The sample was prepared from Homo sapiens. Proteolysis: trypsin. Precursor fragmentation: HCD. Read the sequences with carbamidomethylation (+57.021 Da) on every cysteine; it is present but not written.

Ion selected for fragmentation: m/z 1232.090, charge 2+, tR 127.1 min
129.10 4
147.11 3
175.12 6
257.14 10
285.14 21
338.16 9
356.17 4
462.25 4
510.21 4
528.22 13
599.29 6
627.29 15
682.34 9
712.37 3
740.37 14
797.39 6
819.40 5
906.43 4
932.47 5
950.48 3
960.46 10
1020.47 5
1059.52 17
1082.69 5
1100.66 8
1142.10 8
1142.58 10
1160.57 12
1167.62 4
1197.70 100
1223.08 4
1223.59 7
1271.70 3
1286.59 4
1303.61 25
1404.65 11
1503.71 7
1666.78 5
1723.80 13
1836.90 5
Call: HFAGDVLGYVTPWNSHGYDVTK
ID confidence: 99%
Theoretical neutral mass: 2462.1655 Da
Matched intensity: 64%
Protein: Chitinase domain-containing protein 1 (CHID1, Q9BWS9)
Organism: Homo sapiens
Residues the ladder does not order: H1-F2, G4-D5, P12-W13, G17-Y18, D19-T21
Annotated peaks: 147.11: y1, 462.25: y4, 682.34: y6, 819.40: y7, 906.43: y8, 1020.47: y9, 1303.61: y11, 1404.65: y12, 1503.71: y13, 1666.78: y14, 1723.80: y15, 1836.90: y16, 285.14: b2, 356.17: b3, 528.22: b5, 627.29: b6, 740.37: b7, 797.39: b8, 960.46: b9, 1059.52: b10, 1160.57: b11, 129.10: y1-H2O, 1286.59: y11-NH3, 338.16: b3-H2O, 510.21: b5-H2O, 257.14: a2, 599.29: a6, 712.37: a7, 932.47: a9, 1223.08: precursor-H2O(2+), 1223.59: precursor-NH3(2+)